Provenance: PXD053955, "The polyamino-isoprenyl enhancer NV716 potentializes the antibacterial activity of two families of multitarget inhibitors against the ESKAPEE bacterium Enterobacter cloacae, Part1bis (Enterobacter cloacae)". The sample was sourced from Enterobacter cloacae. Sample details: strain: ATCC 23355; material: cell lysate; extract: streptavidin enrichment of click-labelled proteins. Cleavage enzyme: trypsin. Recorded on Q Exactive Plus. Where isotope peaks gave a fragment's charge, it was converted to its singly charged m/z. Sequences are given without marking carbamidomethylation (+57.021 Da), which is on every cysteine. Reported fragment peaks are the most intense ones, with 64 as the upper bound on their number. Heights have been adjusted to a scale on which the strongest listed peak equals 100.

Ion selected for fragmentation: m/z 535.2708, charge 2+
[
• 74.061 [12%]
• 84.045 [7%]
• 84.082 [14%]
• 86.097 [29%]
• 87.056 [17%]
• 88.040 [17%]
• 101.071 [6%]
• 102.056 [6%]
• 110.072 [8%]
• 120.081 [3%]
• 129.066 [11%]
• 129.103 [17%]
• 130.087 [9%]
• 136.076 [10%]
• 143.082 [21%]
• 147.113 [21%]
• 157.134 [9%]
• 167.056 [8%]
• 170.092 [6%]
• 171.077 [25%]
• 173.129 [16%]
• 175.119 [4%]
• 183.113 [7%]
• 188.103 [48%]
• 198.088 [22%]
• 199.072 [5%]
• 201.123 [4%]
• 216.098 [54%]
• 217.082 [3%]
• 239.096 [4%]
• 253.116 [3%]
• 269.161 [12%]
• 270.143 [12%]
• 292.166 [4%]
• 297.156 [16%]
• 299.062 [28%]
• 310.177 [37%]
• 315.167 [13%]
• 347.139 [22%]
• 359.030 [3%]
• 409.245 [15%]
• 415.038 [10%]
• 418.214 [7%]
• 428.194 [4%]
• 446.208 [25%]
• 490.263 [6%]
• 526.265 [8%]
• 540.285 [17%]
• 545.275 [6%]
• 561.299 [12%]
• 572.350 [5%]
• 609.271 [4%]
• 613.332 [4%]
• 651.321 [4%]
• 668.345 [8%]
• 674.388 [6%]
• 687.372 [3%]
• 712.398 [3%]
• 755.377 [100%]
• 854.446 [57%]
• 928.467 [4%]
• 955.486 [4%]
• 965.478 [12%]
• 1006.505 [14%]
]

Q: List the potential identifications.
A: NTVSQMVYK
P(correct): 99%
Also possible: none

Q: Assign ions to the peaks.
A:
| m/z | ion |
|---|---|
| 147.113 | y1 |
| 310.177 | y2 |
| 409.245 | y3 |
| 540.285 | y4 |
| 668.345 | y5 |
| 755.377 | y6 |
| 854.446 | y7 |
| 955.486 | y8 |
| 216.098 | b2 |
| 315.167 | b3 |
| 129.103 | y1-18 |
| 130.087 | y1-17 |
| 292.166 | y2-18 |
| 651.321 | y5-17 |
| 198.088 | b2-18 |
| 199.072 | b2-17 |
| 297.156 | b3-18 |
| 87.056 | a1 |
| 188.103 | a2 |
| 526.265 | precursor-18^2 |
| 173.129 | internal TV-28 |
| 183.113 | internal TV-18 |
| 201.123 | internal TV |
| 347.139 | internal SQM |
| 446.208 | internal VSQM |
| 74.061 | T immonium |
| 84.045 | Q-17 immonium |
| 84.082 | K-17 immonium |
| 101.071 | Q immonium |
| 136.076 | Y immonium |

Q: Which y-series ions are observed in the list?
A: y1, y2, y3, y4, y5, y6, y7 and y8.

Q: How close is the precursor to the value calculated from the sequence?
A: The error is -0.3 ppm, given a calculated m/z of 535.2710.

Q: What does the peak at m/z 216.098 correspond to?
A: m/z 216.098 represents b2, namely the first 2 residues (NT), charge 1+.